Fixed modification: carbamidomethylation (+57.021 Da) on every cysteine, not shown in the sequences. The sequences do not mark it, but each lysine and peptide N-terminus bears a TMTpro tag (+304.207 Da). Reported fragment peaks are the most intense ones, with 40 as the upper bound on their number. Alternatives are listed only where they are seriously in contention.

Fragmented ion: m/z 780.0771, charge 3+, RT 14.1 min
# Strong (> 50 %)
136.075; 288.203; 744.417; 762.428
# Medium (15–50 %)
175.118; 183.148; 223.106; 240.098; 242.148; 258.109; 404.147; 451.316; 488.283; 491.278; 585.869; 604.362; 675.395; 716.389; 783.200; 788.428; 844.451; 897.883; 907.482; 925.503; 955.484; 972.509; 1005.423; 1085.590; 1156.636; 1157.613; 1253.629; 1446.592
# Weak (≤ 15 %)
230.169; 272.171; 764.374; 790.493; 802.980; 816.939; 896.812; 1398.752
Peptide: ADIASYQEAIQQLDAELR
Conf.: very strong, 99%
Molecular formula: C95[13C]7H165N25[15N]2O35
Cleavages seen: 13 of 17
Taxon: Homo sapiens
Stretches of unproven order: A1-D2, Q7-E8, L13-D14, A15-E16
Assigned peaks:
- imm. Y, 136.075
- y1, 175.118
- int(QE-H2O), 240.098
- int(IQ), 242.148
- int(QE), 258.109
- y2, 288.203
- y4, 488.283
- b2, 491.278
- b3, 604.362
- b4, 675.395
- y6, 716.389
- b5-H2O, 744.417
- b5, 762.428
- y7, 844.451
- b6-H2O, 907.482
- b6, 925.503
- y8-NH3, 955.484
- y8, 972.509
- y9, 1085.590
- y10, 1156.636
- b9, 1253.629

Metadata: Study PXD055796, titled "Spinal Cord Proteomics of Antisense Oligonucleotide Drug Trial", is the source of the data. organism=Homo sapiens. Recorded for this sample: run type: fraction series; material: spinal cord tissue; extract: high-pH reversed-phase peptide fraction; fraction: 62. Enzymatic digestion was performed using trypsin. Instrument used: Orbitrap Astral. Fragmentation used: HCD.